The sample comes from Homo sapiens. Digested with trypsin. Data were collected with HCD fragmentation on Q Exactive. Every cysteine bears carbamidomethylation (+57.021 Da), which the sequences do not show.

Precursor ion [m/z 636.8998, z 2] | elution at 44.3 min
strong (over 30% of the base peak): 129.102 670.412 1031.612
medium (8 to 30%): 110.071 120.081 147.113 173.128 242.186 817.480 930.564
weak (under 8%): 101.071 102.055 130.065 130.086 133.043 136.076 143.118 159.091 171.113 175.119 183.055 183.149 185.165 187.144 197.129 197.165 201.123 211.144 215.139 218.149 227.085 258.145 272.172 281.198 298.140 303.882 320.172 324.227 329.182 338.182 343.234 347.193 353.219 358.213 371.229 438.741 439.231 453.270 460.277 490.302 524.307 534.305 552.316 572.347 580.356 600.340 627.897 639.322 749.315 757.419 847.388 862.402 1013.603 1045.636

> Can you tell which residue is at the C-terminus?
Lysine (K)

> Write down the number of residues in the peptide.
It has 11 residues.

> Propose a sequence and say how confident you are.
1) IKTLFPLIEAK: 99%

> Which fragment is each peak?
102.055 immonium E | 120.081 immonium F | 129.102 y1-H2O | 130.086 y1-NH3 | 147.113 y1 | 183.149 PL-CO internal | 187.144 TL-CO internal | 197.129 TL-H2O internal | 201.123 y2-NH3 | 211.144 PL internal | 215.139 TL internal | 218.149 y2 | 242.186 b2 | 324.227 PLI internal | 329.182 y3-H2O | 343.234 b3 | 347.193 y3 | 358.213 LFP internal | 453.270 PLIE internal | 460.277 y4 | 490.302 KTLF internal | 524.307 PLIEA internal | 580.356 y10 2+ | 627.897 prec-H2O 2+ | 670.412 y6 | 817.480 y7 | 930.564 y8 | 1013.603 y9-H2O | 1031.612 y9

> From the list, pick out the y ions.
y1, y2, y3, y4, y6, y7, y8, y9 and y10.